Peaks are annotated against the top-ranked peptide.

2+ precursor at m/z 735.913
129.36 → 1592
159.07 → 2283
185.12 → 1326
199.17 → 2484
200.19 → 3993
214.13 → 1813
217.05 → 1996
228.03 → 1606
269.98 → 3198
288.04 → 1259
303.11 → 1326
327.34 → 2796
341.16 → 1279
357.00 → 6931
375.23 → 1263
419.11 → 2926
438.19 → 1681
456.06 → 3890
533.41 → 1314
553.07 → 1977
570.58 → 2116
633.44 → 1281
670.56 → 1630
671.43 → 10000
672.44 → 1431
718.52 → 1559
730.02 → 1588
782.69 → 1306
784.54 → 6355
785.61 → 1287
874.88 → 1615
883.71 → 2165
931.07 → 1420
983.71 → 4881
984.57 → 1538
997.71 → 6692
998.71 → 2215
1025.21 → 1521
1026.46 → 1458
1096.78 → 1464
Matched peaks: 199.17 is b2-H2O, 217.05 is b2, 269.98 is b3-H2O, 288.04 is b3, 357.00 is b4-H2O, 375.23 is b4, 456.06 is b5-H2O, 671.43 is y7, 672.44 is y7 13C, 784.54 is y8, 785.61 is y8 13C, 883.71 is y9, 997.71 is y10, 998.71 is y10 13C, 1096.78 is y11
Rank 1: DTASVNVLPAAAITK
Confidence: high
Molecular formula: C64H111N17O22
Calculated monoisotopic mass: 1469.8090 Da
Intensity explained: 52%
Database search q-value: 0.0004
Precursor neutral mass: 1469.811 Da
Order not shown by the fragments: D1-T2, P9-K15

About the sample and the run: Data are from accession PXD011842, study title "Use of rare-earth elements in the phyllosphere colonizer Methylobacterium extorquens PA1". The origin of the sample is Methylorubrum extorquens PA1. Sample conditions: strain: PA1; material: bacterial cells. Digestion protease: trypsin. Acquired on Orbitrap Fusion with HCD. The fragment scans are low resolution (about ±0.5 m/z).